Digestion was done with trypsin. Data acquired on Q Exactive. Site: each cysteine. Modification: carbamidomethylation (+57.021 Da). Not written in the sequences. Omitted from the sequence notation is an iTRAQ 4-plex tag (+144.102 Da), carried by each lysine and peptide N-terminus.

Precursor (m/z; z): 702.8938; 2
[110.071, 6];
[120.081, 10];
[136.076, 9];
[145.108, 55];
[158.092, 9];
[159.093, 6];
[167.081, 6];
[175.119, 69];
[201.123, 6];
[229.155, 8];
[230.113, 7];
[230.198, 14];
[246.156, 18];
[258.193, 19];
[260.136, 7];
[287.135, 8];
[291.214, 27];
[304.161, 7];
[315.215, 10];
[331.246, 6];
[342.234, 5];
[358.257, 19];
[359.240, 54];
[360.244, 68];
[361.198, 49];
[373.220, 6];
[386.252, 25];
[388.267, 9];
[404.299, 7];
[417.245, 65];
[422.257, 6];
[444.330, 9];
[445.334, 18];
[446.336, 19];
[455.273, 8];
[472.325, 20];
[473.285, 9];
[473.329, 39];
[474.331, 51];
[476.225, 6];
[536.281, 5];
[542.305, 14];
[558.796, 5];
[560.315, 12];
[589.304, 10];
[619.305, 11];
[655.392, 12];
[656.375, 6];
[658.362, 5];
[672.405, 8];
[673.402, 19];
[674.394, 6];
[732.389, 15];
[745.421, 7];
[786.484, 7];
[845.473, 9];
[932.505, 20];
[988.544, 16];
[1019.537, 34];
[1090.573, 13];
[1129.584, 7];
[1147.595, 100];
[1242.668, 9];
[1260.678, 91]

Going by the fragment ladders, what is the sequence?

With m/z 702.8938 and charge 2+, the precursor has a neutral mass of 1403.773 Da.

y series | from C-terminus | start H2O + H+ (19.018):
y1 175.119: +156.101 = R
y2 304.161: +129.042 = E
y3 417.245: +113.084 = L/I
y5 619.305: +202.060 = a gap that could be A + M, or D + S
y6 732.389: +113.084 = L/I
y7 845.473: +113.084 = L/I
y8 932.505: +87.032 = S
y9 1019.537: +87.032 = S
y10 1090.573: +71.036 = A
y11 1147.595: +57.022 = G
What remains between the final y ion and the whole peptide (MH+)? 257.19 = L/I with the terminal +144.10

b series, N-terminal residue first, counted from a proton (1.007):
b1 258.193: +257.186 = L/I with the terminal +144.10
b2 315.215: +57.022 = G
b3 386.252: +71.037 = A
b4 473.285: +87.033 = S
b5 560.315: +87.030 = S
b6 673.402: +113.087 = L/I
b7 786.484: +113.082 = L/I
b9 988.544: +202.060 = a gap that could be A + M, or D + S
MH+ - H2O - last b ion: 398.23 = an unresolved gap

From these steps alone: LGASSLL<gap 202.060>LER. Leu and Ile weigh the same, so both are written L.

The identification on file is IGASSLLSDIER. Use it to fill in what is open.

Gap 202.060 -> SD (202.059)
Its calculated mass is 1403.774 Da, and the precursor gives 1403.773.

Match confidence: confident, 99%
Ion assignments: 175.12: y1; 304.16: y2; 417.25: y3; 619.31: y5; 732.39: y6; 845.47: y7; 932.51: y8; 1019.54: y9; 1090.57: y10; 1147.60: y11; 258.19: b1; 315.22: b2; 386.25: b3; 473.29: b4; 560.32: b5; 673.40: b6; 786.48: b7; 988.54: b9; 158.09: y1-NH3; 287.14: y2-NH3; 1129.58: y11-H2O; 455.27: b4-H2O; 542.31: b5-H2O; 655.39: b6-H2O; 230.20: a1; 358.26: a3; 201.12: int. SL; 145.11: cleaved tag